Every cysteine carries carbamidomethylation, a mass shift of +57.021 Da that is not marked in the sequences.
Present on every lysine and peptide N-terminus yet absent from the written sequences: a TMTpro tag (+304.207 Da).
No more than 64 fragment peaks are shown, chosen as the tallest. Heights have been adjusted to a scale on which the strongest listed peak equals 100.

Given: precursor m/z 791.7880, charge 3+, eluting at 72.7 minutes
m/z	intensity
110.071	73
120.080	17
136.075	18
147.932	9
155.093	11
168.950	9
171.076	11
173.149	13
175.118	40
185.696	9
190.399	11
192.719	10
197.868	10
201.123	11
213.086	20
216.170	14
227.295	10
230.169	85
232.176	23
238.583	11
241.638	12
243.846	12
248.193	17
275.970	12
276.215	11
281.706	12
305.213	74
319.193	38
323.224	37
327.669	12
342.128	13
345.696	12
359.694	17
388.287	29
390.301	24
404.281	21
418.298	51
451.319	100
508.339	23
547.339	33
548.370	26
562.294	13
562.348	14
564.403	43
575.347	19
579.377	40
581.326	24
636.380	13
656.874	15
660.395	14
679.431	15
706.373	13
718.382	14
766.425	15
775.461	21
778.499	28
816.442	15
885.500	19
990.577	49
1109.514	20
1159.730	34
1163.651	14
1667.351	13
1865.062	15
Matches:
1. IEGEM[+15.9949]KAPDVDIK 0.99
Mods: oxidation on M5; Monoisotopic mass: 2372.3443 Da; Matched intensity: 31%; Bonds covered: 9 of 12; Protein's organism: Mus musculus; Order not shown by the fragments: E4-K6, P8-D9
Matched peaks:
110.071	73	n/a
120.080	17	n/a
136.075	18	n/a
147.932	9	n/a
155.093	11	n/a
168.950	9	n/a
171.076	11	n/a
173.149	13	n/a
175.118	40	n/a
185.696	9	n/a
190.399	11	n/a
192.719	10	n/a
197.868	10	n/a
201.123	11	n/a
213.086	20	n/a
216.170	14	n/a
227.295	10	n/a
230.169	85	n/a
232.176	23	n/a
238.583	11	n/a
241.638	12	n/a
243.846	12	n/a
248.193	17	n/a
275.970	12	n/a
276.215	11	n/a
281.706	12	n/a
305.213	74	whole tag
319.193	38	n/a
323.224	37	n/a
327.669	12	n/a
342.128	13	n/a
345.696	12	n/a
359.694	17	n/a
388.287	29	n/a
390.301	24	a1
404.281	21	n/a
418.298	51	b1
451.319	100	y1
508.339	23	n/a
547.339	33	b2
548.370	26	n/a
562.294	13	n/a
562.348	14	n/a
564.403	43	y2
575.347	19	n/a
579.377	40	n/a
581.326	24	n/a
636.380	13	n/a
656.874	15	b6^2
660.395	14	n/a
679.431	15	y3
706.373	13	n/a
718.382	14	n/a
766.425	15	n/a
775.461	21	n/a
778.499	28	y4
816.442	15	b5-64
885.500	19	y10^2
990.577	49	y6
1109.514	20	n/a
1159.730	34	n/a
1163.651	14	n/a
1667.351	13	n/a
1865.062	15	n/a

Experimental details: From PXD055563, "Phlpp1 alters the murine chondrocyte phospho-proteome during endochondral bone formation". The analysed material came from Mus musculus. Sample conditions: material: chondrocytes; extract: total protein (unenriched); fraction: 11. Proteins were proteolysed with trypsin. Which instrument? Orbitrap Fusion Lumos.